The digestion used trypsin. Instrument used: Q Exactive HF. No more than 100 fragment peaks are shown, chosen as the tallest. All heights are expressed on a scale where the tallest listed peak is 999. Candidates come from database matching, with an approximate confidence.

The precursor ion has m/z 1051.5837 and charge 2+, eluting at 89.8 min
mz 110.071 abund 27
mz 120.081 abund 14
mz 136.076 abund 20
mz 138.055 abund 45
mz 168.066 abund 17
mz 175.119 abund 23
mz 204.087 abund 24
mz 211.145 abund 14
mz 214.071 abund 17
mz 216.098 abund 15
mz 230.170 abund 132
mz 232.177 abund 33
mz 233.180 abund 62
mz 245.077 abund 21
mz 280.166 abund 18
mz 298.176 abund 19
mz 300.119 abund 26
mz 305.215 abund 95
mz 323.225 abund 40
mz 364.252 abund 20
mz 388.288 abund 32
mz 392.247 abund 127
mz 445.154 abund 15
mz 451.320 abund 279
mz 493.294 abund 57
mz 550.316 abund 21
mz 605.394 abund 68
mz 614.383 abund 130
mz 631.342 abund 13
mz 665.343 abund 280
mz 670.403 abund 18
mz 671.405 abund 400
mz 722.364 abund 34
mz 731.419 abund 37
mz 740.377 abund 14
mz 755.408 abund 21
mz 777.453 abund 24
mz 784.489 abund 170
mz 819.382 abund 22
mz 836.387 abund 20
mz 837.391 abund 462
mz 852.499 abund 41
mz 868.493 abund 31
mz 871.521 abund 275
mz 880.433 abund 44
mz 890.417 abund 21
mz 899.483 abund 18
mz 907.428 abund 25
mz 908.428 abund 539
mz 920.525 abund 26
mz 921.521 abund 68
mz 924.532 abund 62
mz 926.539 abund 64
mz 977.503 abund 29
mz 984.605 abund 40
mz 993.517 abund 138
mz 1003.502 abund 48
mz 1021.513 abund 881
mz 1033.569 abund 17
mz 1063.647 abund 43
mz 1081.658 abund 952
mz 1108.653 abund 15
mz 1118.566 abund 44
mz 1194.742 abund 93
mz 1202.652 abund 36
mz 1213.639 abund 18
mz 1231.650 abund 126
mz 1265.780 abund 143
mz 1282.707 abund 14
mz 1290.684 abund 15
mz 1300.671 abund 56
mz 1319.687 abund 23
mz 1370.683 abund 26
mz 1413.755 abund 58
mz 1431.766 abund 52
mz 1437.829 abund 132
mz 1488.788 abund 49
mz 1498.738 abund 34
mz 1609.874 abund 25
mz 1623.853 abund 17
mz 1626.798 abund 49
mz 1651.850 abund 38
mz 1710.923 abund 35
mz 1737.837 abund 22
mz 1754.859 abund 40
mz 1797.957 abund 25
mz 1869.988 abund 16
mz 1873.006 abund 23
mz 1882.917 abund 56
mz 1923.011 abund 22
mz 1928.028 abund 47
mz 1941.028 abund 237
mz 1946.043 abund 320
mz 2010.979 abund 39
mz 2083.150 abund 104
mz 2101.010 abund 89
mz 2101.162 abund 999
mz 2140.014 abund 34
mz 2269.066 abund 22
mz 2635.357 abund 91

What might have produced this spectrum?
(tmtpro)-STGDGDALPLSLGYK(tmtpro) (near certain, 99%)

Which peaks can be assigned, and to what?
y1 = 451.320, y2 = 614.383, y3 = 671.405, y4 = 784.489, y5 = 871.521, y6 = 984.605, y7 = 1081.658, y8 = 1194.742, y9 = 1265.780, y11 = 1437.829, y13 = 1609.874, y14 = 1710.923, b1 = 392.247, b2 = 493.294, b3 = 550.316, b4 = 665.343, b5 = 722.364, b6 = 837.391, b7 = 908.428, b8 = 1021.513, b9 = 1118.566, b10 = 1231.650, b12 = 1431.766, b13 = 1488.788, b14 = 1651.850, y7-H2O = 1063.647, b6-H2O = 819.382, b7-H2O = 890.417, b8-H2O = 1003.502, b10-H2O = 1213.639, b11-H2O = 1300.671, b12-H2O = 1413.755, a1 = 364.252, a7 = 880.433, a8 = 993.517, a14 = 1623.853, int(LP) = 211.145, int(PLS-H2O) = 280.166, int(PLS) = 298.176, int(PLSLGY) = 631.342, immonium Y = 136.076, intact tag = 305.215

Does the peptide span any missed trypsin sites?
Zero.

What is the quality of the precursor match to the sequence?
The error is -1.1 ppm, given a calculated m/z of 1051.5849.